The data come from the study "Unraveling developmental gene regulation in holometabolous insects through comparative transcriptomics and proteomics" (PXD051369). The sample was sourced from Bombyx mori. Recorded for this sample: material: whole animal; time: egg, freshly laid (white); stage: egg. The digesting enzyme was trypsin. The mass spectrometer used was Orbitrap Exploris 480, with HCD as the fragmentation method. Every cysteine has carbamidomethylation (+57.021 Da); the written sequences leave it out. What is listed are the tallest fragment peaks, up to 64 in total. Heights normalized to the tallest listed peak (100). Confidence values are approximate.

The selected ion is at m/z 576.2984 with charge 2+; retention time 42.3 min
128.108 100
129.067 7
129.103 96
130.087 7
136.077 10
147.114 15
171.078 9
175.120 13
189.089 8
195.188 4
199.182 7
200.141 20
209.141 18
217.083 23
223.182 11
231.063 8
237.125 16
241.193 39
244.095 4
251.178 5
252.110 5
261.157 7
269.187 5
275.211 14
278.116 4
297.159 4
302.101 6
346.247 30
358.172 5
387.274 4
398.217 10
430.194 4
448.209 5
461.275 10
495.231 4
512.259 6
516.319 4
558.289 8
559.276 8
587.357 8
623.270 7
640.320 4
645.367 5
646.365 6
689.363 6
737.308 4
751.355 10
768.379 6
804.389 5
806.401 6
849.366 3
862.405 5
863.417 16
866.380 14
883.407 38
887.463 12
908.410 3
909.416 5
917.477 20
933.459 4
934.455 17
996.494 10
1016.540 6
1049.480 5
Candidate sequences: {"[+42.0106]-LIDQQNHNK": 0.85, "something unlisted": 0.15}
Mods: acetylation on the N-terminus | Elemental formula: C48H78N16O17 | Matched intensity: 48% | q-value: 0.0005 | Observed mass: 1150.582 Da | Residues the ladder does not order: none
Assignments: 128.108 (a1); 129.103 (y1-H2O); 130.087 (y1-NH3); 147.114 (y1); 241.193 (a2); 251.178 (b2-H2O); 261.157 (y2); 269.187 (b2); 398.217 (y3); 495.231 (y4-NH3); 512.259 (y4); 640.320 (y5); 751.355 (y6-NH3); 768.379 (y6); 866.380 (y7-NH3); 883.407 (y7); 996.494 (y8)